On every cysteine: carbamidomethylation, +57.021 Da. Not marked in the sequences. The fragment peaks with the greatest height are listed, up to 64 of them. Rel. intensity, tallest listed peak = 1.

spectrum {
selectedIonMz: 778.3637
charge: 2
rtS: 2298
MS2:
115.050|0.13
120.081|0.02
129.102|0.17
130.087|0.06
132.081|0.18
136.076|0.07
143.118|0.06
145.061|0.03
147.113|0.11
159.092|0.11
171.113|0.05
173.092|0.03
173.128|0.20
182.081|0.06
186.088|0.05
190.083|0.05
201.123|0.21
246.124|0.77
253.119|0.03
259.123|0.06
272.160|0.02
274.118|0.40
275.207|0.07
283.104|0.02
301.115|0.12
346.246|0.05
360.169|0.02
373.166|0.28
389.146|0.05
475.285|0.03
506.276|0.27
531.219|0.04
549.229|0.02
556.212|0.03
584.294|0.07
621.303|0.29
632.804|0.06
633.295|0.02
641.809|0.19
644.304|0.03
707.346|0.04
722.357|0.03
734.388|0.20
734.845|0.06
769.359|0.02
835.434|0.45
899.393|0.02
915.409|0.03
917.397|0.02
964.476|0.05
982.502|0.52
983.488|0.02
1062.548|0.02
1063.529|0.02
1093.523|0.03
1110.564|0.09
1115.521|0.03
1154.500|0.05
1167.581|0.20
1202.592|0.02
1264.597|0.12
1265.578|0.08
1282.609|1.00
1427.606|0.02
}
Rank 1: SWN(deam)GQFTIDCAKK 99%
Mass error: -0.5 ppm | Intensity explained: 74% | Organism: Sordaria macrospora | Precursor neutral mass: 1554.713 Da | Order taken from the database: none
Matched peaks:
147.113 y1+
275.207 y2+
346.246 y3+
506.276 y4+
621.303 y5+
734.388 y6+
835.434 y7+
982.502 y8+
1110.564 y9+
1167.581 y10+
584.294 y10++
1282.609 y11+
641.809 y11++
734.845 y12++
274.118 b2+
389.146 b3+
129.102 y1-H2O+
130.087 y1-NH3+
1264.597 y11-H2O+
1265.578 y11-NH3+
632.804 y11-H2O++
633.295 y11-NH3++
556.212 b5-H2O+
246.124 a2+
769.359 prec-H2O++
186.088 internal GQ
301.115 internal N(deam)GQ
360.169 internal CAK
120.081 imm(F)
159.092 imm(W)

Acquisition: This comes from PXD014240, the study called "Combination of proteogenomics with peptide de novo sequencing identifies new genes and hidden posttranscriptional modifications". The biological source of the sample is Sordaria macrospora. Sample conditions: strain: R19027 (wild type); genotype: wild type; genome: PRJNA391581; material: mycelium; time: 7 days; medium: BMM liquid medium; method: trypsin digestion, pH 8. Peptides were generated by digestion with trypsin.